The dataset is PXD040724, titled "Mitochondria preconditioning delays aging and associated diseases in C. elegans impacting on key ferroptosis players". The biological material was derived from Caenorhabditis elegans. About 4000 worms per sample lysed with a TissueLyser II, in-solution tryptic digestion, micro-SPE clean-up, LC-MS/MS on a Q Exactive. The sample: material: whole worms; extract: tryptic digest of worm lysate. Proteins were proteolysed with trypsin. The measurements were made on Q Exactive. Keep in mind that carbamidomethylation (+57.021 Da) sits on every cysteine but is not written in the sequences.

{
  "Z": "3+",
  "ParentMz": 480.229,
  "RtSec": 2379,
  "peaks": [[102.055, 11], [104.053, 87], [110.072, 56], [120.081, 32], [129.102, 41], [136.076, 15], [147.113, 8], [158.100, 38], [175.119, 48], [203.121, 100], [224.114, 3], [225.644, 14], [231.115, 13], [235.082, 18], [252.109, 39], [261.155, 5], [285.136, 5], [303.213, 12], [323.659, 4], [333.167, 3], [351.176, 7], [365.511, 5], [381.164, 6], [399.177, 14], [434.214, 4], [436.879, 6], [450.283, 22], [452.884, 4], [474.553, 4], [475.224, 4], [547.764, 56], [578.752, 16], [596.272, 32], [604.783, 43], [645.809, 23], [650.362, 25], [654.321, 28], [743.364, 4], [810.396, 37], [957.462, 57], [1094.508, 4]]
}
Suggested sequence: MVNHFCAEFKR [0.99]
Formula: C63H95N19O16S2; Matched intensity: 82%; Cleavages seen: 9 of 10; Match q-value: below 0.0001; Protein: Heat shock protein hsp-1 (hsp-1, P09446); Species: Caenorhabditis elegans; Measured neutral mass: 1437.665 Da
Ion assignments:
102.055: immonium E
104.053: immonium M
110.072: immonium H
120.081: immonium F
175.119: y1
203.121: a2
224.114: int. NH-CO
225.644: y3²⁺
231.115: b2
252.109: int. NH
285.136: int. HF
303.213: y2
351.176: int. VNH
365.511: y8³⁺
399.177: int. NHF
450.283: y3
474.553: parent-NH3³⁺
547.764: y8²⁺
596.272: y9-NH3²⁺
604.783: y9²⁺
645.809: y10-NH3²⁺
650.362: y5
654.321: y10²⁺
810.396: y6
957.462: y7
1094.508: y8